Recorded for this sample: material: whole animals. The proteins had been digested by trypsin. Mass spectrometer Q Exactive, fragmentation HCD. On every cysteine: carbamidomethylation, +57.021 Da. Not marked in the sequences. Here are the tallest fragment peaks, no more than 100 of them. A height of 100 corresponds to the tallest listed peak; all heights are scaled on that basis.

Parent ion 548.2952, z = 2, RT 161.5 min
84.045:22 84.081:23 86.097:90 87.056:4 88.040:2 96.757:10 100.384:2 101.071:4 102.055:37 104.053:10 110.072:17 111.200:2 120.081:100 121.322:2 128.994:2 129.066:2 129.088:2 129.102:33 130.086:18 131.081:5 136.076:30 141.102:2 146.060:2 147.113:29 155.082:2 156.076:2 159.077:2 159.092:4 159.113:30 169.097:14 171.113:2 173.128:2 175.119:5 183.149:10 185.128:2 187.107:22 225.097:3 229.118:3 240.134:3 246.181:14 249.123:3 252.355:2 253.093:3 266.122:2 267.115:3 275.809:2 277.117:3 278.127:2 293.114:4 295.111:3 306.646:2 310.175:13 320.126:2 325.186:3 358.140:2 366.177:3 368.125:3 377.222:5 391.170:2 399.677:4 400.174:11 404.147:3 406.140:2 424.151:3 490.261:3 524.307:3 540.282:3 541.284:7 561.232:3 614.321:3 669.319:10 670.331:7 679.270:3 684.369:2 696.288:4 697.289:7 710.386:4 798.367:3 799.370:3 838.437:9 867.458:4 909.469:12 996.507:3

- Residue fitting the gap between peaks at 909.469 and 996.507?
  Here the gap is 87.038, a match for serine (S) with its residue mass of 87.032.

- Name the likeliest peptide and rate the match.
  VSAGAWTIYK, near certain

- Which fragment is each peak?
  84.081 → Imm-K-NH3
86.097 → Imm-L/I
129.102 → y1-H2O
130.086 → y1-NH3
136.076 → Imm-Y
147.113 → y1
159.092 → Imm-W
159.113 → a2
169.097 → b2-H2O
187.107 → b2
240.134 → b3-H2O
310.175 → y2
524.307 → y4
710.386 → y5
838.437 → y7
909.469 → y8
996.507 → y9

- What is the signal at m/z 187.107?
  That peak, m/z 187.107, is b2: the first 2 residues (VS), charge 1+.

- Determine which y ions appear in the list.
  y1, y2, y4, y5, y7, y8 and y9.